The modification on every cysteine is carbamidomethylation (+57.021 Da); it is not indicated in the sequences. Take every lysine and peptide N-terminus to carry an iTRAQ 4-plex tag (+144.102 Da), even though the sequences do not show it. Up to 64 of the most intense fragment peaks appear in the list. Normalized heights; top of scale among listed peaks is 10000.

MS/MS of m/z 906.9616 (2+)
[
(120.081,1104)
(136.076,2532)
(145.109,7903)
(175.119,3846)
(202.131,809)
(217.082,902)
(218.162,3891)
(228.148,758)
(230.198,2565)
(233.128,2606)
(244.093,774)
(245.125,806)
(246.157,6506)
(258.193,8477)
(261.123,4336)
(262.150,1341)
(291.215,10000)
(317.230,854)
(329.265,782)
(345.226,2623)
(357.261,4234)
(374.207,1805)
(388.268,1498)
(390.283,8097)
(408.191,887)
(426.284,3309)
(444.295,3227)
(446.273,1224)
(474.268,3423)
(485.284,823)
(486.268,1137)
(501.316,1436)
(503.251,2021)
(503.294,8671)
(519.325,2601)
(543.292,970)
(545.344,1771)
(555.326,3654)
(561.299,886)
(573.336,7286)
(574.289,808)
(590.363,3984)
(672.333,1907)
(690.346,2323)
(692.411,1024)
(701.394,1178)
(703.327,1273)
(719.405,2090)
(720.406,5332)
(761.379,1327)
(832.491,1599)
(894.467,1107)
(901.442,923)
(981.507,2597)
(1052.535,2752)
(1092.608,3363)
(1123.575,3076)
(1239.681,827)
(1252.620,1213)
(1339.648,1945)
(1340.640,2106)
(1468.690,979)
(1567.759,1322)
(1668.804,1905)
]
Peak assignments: 175.119 y1; 262.150 y2; 503.294 y4; 894.467 y7; 981.507 y8; 1052.535 y9; 1123.575 y10; 1252.620 y11; 1339.648 y12; 1468.690 y13; 1567.759 y14; 246.157 b1; 345.226 b2; 474.268 b3; 561.299 b4; 690.346 b5; 761.379 b6; 245.125 y2-NH3; 485.284 y4-H2O; 486.268 y4-NH3; 543.292 b4-H2O; 672.333 b5-H2O; 901.442 b8-H2O; 218.162 a1; 317.230 a2; 446.273 a3; 136.076 Y immonium; 145.109 intact tag; 1340.640 y12+i
ID: TVESEAASYLDQISR - almost certain
PTMs: only the fixed ones
Formula: C74[13C]3H125N20[15N]O29
Bond coverage: 11 of 14
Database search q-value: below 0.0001
Taxon: Mus musculus
Observed mass: 1811.909 Da
Residues whose order the peaks leave open: Y9-D11, Q12-I13

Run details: Origin (species): Mus musculus. Conditions of this sample: material: sperm; itraq mix: Cmtm4 knockout and wild type. Enzyme: trypsin. The experiment used Q Exactive as its mass spectrometer.